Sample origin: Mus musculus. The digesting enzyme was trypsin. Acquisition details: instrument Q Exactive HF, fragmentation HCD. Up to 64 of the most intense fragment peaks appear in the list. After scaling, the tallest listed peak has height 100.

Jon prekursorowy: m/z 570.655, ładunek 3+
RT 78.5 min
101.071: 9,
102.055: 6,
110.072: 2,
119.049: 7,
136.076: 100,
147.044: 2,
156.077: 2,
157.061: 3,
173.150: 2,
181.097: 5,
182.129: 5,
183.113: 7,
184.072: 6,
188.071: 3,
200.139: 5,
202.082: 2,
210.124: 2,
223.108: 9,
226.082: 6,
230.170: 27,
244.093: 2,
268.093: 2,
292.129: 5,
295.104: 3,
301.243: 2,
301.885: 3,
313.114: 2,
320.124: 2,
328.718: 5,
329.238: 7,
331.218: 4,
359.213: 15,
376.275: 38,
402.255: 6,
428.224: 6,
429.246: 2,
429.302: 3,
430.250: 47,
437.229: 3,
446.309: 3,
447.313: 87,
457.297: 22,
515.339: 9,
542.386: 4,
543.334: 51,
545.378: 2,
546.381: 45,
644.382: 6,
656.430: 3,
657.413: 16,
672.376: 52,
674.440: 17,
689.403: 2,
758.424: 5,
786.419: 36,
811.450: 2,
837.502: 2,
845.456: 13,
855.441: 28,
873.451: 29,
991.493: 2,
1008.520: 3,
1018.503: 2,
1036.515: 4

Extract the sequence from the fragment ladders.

With m/z 570.655 and charge 3+, the precursor has a neutral mass of 1708.943 Da.

With water plus a proton (19.018) as the starting point, the y ladder from the C-terminus reads:
y1 376.275: +357.257 = K(+229.16)
y2 447.313: +71.038 = A
y3 546.381: +99.068 = V
y4 674.440: +128.059 = Q
y5 837.502: +163.062 = Y
Remaining mass between the last y ion and MH+: 872.45 = a stretch that the mass alone does not identify

Reading the b ions from the N-terminus, with a proton (1.007) as the start:
b1 359.213: +358.206 = E with the terminal +229.16
b2 430.250: +71.037 = A
b3 543.334: +113.084 = L/I
b4 672.376: +129.042 = E
b5 786.419: +114.043 = N
b6 873.451: +87.032 = S
b7 1036.515: +163.064 = Y

Match = (+229.16)-EAIENSYQVAK(+229.16), mass (calc.) = 1708.940 Da. The masses do not tell L from I, so that choice is not read from the ladders.

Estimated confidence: high
Ion assignments: Imm-Q 101.071, Imm-E 102.055, Imm-Y 136.076, int NS-H2O 184.072, int NS 202.082, int EN-H2O 226.082, tag ion 230.170, int EN 244.093, int YQ 292.129, a_1 331.218, b_1 359.213, y_1 376.275, a_2 402.255, y_2-H2O 429.302, b_2 430.250, y_2 447.313, a_3 515.339, b_3 543.334, y_3 546.381, a_4 644.382, y_4-H2O 656.430, y_4-NH3 657.413, b_4 672.376, y_4 674.440, a_5 758.424, b_5 786.419, y_5 837.502, a_6 845.456, b_6-H2O 855.441, b_6 873.451, a_7 1008.520, b_7-H2O 1018.503, b_7 1036.515